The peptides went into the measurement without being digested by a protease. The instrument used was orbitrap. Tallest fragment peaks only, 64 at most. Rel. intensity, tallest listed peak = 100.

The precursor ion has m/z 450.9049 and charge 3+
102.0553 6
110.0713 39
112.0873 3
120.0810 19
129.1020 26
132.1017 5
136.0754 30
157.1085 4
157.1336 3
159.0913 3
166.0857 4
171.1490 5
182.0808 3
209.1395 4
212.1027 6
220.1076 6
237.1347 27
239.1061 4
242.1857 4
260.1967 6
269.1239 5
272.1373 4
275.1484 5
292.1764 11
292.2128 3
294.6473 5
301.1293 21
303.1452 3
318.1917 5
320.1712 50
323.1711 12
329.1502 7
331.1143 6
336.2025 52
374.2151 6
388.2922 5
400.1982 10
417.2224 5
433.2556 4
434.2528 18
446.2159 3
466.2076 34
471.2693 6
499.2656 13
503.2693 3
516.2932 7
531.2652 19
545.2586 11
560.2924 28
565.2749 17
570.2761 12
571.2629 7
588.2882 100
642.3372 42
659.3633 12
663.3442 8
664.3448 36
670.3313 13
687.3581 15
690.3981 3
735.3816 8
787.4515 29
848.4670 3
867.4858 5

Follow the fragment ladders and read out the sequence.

With m/z 450.9049 and charge 3+, the precursor has a neutral mass of 1349.693 Da.

y fragments, read from the C-terminus, starting with one water and one proton (19.018):
y1 166.0857: +147.0679 = F
y2 329.1502: +163.0645 = Y
y3 466.2076: +137.0574 = H
y4 565.2749: +99.0673 = V
y5 664.3448: +99.0699 = V
Interval from the last y ion to the full peptide (MH+): 686.36 = a gap that this step does not resolve

The b ladder begins at 1.007 (a proton) and is read from the N-terminus:
b2 320.1712: +319.1639 = possibly R + Y (order not shown)
b3 417.2224: +97.0512 = P
b4 531.2652: +114.0428 = N
b5 588.2882: +57.0230 = G
b6 687.3581: +99.0699 = V

Partial sequence: <319.1639>PNGVVVHYF.

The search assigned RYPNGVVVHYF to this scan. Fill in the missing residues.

RY weighs 319.164, for the gap of 319.1639.
The peptide's calculated mass is 1349.688 Da.

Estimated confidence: 99%
Labelled peaks:
m/z 110.0713: immonium H
m/z 112.0873: immonium R-NH3
m/z 120.0810: immonium F
m/z 136.0754: immonium Y
m/z 166.0857: y1+
m/z 209.1395: int VH-CO
m/z 212.1027: int PN
m/z 237.1347: int VH
m/z 269.1239: int PNG
m/z 292.1764: a2+
m/z 294.6473: b5++
m/z 301.1293: int HY
m/z 303.1452: b2-NH3+
m/z 320.1712: b2+
m/z 329.1502: y2+
m/z 336.2025: int VVH
m/z 400.1982: b3-NH3+
m/z 417.2224: b3+
m/z 466.2076: y3+
m/z 499.2656: int VVHY
m/z 503.2693: b9-NH3++
m/z 531.2652: b4+
m/z 560.2924: a5+
m/z 565.2749: y4+
m/z 570.2761: b5-H2O+
m/z 571.2629: b5-NH3+
m/z 588.2882: b5+
m/z 659.3633: a6+
m/z 664.3448: y5+
m/z 670.3313: b6-NH3+
m/z 687.3581: b6+
m/z 867.4858: b8-H2O+